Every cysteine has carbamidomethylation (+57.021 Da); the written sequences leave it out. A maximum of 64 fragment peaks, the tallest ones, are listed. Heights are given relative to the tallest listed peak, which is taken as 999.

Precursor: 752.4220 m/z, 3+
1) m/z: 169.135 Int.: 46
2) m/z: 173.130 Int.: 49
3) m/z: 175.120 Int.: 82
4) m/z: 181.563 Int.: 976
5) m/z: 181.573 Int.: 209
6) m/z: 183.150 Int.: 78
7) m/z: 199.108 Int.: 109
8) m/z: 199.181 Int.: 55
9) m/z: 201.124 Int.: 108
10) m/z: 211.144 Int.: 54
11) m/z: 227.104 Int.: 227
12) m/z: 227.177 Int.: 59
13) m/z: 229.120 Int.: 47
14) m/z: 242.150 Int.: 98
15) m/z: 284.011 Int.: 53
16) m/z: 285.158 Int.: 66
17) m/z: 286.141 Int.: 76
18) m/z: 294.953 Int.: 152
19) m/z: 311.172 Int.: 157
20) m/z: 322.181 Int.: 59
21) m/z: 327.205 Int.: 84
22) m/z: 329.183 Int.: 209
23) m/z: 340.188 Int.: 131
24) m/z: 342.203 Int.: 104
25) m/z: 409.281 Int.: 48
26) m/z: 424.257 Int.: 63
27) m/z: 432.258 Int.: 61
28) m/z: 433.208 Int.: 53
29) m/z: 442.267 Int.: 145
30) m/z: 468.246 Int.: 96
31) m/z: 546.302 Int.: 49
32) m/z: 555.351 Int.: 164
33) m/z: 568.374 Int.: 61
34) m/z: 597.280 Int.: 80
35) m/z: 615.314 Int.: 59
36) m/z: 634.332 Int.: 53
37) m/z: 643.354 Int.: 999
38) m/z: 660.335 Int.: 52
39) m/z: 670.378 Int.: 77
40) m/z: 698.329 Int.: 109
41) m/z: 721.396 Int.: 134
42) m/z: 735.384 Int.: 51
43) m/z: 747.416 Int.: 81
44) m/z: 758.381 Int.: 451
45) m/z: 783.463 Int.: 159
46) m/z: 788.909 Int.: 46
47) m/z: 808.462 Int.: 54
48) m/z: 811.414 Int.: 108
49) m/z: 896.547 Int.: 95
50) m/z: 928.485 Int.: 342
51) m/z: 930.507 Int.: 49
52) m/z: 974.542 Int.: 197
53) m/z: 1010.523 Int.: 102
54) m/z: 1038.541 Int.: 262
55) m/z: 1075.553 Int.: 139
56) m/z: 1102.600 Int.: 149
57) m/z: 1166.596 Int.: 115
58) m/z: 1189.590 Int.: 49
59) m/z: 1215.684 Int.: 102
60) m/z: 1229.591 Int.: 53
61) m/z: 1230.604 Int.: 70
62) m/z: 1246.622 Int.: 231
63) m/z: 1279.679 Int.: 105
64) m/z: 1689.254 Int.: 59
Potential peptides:
  ISQLLIDLLGNFK[Acetyl]DPNSGIR: firm
Chemical formula: C101H167N27O31 | Monoisotopic mass: 2254.2321 Da | Precursor mass error: +5.3 ppm | Bonds covered: 15 of 19 | Source protein: AP-1 accessory protein LAA1 (LAA1, P39526) | Location: 1452-1471 | Precursor neutral mass: 2254.244 Da | Residues the ladder does not order: I1-S2, I6-D7, S17-I19
Assignments: 173.13 [a2]; 175.12 [y1]; 199.18 [int(LL-CO)]; 201.12 [b2]; 227.18 [int(LL)]; 229.12 [int(ID)]; 242.15 [int(QL)]; 285.16 [int(LGN)]; 286.14 [int(K[Acetyl]D)]; 311.17 [b3-H2O]; 322.18 [y6²⁺]; 329.18 [b3]; 342.20 [int(LID)]; 424.26 [b4-H2O]; 432.26 [y4]; 433.21 [int(FK[Acetyl]D)]; 442.27 [b4]; 546.30 [y5]; 555.35 [b5]; 643.35 [y6]; 758.38 [y7]; 783.46 [b7]; 896.55 [b8]; 928.49 [y8]; 1075.55 [y9]; 1189.59 [y10]; 1229.59 [y11-NH3]; 1230.60 [y11-NH3 iso1]; 1246.62 [y11]

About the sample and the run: This one is from Saccharomyces cerevisiae. Conditions of this sample: material: cells; medium: medium lacking leucine and uracil. Proteins were subjected to digestion with trypsin. Instrument: Orbitrap Eclipse, HCD.